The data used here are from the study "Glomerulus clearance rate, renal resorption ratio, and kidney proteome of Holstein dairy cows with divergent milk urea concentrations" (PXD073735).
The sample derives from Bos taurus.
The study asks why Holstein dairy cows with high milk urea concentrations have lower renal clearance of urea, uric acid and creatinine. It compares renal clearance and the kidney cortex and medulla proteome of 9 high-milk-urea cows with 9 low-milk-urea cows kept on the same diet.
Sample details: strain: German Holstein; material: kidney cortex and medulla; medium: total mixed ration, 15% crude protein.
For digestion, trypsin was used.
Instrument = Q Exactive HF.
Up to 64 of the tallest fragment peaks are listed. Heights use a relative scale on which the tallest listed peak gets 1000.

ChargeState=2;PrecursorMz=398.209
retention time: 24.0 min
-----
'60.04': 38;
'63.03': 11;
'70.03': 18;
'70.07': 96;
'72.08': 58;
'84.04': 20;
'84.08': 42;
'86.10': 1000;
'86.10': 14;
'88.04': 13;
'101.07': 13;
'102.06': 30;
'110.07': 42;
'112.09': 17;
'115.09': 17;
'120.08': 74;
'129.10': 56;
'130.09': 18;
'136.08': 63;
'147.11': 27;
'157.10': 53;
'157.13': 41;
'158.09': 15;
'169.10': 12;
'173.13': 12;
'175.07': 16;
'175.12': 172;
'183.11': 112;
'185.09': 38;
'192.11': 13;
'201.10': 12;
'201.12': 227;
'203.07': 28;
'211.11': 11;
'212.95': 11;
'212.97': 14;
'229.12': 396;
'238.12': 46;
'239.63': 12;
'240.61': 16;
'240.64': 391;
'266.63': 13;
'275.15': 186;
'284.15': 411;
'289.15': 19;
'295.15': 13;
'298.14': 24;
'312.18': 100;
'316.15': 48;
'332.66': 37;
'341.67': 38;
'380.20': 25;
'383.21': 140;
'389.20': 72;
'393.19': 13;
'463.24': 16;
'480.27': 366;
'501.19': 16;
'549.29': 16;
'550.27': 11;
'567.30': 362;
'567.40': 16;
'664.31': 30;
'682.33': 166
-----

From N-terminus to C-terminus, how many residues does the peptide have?
7 amino acid residues.

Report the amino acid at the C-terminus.
R, arginine.

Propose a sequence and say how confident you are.
LDSPAHR [0.99]

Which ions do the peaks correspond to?
Imm-L/I 86.10, y5 2+ 284.15, b2 229.12, y4 2+ 240.64, y4 480.27, y5 567.30, a2 201.12, y5-H2O 2+ 275.15, y1 175.12, y6 682.33, y3 383.21, y2 312.18, Imm-P 70.07, prec-H2O 2+ 389.20, int(SP-CO) 157.10, b3 316.15, Imm-H 110.07, Imm-S 60.04, int(SP) 185.09, y6 2+ 341.67, y6-H2O 2+ 332.66, y6-H2O 664.31, int(DS) 203.07, b3-H2O 298.14, Imm-R-NH3 112.09, y5-H2O 549.29, y4-NH3 463.24, int(DS-CO) 175.07, y1-NH3 158.09, y2-NH3 295.15, int(SPAH) 393.19, Imm-D 88.04, int(PA) 169.10, y5-NH3 550.27, b2-H2O 211.11

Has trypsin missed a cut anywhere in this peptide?
It has none.

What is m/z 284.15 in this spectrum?
m/z 284.15 is y5 2+: the last 5 residues (SPAHR), charge 2+.

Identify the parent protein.
Serine protease HTRA2, mitochondrial (HTRA2, A0JNK3), residues 398 to 404.